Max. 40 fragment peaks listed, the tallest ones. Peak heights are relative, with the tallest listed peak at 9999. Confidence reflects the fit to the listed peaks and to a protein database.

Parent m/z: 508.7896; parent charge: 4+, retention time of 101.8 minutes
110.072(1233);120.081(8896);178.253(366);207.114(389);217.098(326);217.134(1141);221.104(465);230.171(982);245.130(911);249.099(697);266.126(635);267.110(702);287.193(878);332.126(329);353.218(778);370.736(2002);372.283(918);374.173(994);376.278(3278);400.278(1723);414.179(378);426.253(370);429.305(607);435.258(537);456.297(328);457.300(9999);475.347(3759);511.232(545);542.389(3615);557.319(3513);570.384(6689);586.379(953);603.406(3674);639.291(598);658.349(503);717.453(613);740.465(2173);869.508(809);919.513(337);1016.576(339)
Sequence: (+229.16)-GLGIFSDPFEHQVK(+229.16)
Est. probability: 99%
Modifications: a TMT 6/10/11-plex tag on the N-terminus and a TMT 6/10/11-plex tag on K14
Formula: C89[13C]8H148N20[15N]2O25
Matched intensity: 96%
Bond coverage: 11 of 13
Source protein: DEAD/DEAH box helicase domain protein (Dhaf_0631, B8FV51)
Peak identities:
457.300,b3
120.081,F immonium
570.384,b4
475.347,y2
603.406,y3
542.389,a4
557.319,y7²⁺
376.278,y1
740.465,y4
370.736,y4²⁺
400.278,b2
110.072,H immonium
217.134,internal PF-CO
374.173,internal PFE
230.171,tag ion
586.379,y3-NH3
372.283,a2
245.130,internal PF
287.193,b1
869.508,y5
267.110,internal EH
249.099,internal EH-H2O
266.126,internal HQ
717.453,b5
429.305,a3
639.291,internal PFEHQ
511.232,internal PFEH
435.258,y5²⁺
658.349,y9²⁺
414.179,internal FEH
426.253,y5-H2O²⁺
1016.576,p²⁺
919.513,b7

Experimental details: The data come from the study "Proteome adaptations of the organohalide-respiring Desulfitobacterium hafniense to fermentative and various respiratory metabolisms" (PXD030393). Sampled organism(s): Desulfitobacterium hafniense DCB-2. Conditions of this sample: strain: DCB-2; material: cells; extract: OFF-Gel peptide fraction; fraction: 05. Cleaved with trypsin. MS/MS on Orbitrap Fusion Lumos, fragmentation by HCD.